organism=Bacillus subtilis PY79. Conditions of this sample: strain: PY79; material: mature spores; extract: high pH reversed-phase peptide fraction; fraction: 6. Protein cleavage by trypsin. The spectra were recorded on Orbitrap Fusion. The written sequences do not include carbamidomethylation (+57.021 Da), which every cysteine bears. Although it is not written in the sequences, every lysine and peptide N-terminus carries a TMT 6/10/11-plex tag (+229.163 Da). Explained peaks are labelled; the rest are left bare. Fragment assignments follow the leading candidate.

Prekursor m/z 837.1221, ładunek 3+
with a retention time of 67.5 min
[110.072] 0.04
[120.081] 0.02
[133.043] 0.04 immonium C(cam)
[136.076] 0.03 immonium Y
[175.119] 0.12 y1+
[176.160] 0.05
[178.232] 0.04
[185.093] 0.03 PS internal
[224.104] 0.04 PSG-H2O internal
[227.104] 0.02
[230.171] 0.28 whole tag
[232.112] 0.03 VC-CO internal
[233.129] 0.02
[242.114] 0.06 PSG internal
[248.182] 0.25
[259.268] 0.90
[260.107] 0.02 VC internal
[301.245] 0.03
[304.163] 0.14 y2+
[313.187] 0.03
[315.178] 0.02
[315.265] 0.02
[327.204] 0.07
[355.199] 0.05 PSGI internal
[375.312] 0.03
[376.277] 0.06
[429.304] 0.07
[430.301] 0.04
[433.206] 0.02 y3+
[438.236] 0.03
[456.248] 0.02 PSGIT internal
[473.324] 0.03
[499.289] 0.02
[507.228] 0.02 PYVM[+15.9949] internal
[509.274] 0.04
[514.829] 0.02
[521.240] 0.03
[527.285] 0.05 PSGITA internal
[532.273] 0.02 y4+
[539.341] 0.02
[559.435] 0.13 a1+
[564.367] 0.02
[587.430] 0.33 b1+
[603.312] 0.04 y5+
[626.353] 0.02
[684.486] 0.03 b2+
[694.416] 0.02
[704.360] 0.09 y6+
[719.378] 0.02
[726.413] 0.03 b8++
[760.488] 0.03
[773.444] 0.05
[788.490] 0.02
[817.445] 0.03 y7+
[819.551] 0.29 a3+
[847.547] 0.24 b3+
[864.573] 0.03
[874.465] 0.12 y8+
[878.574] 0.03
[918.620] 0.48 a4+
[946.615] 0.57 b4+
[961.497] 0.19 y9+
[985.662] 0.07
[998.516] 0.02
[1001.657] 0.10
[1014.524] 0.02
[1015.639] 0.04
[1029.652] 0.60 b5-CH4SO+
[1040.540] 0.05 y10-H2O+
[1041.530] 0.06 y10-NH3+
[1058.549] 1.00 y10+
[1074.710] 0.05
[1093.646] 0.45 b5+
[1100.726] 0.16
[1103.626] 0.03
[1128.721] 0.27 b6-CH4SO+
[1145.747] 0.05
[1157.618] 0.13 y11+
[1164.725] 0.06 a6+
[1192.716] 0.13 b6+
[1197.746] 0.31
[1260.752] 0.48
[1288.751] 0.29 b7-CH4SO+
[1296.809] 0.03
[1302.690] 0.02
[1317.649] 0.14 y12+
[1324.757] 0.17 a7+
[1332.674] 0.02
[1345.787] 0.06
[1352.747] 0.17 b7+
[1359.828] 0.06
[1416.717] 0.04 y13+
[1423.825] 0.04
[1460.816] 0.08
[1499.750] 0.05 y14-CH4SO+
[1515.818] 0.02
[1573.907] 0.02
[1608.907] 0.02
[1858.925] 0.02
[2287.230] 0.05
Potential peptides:
- KPYVM[+15.9949]VCVPSGITAVEER, probability 99%
PTMs: oxidation on M5 | Chemical formula: C105[13C]8H187N25[15N]2O32S2 | Calculated mass: 2508.3486 Da | Explained intensity: 65% | Bonds covered: 17 of 17 | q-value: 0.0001 | Source protein: Cell shape-determining protein MreB (mreB, Q01465) | Position in protein: 100-117 | Organism: Bacillus subtilis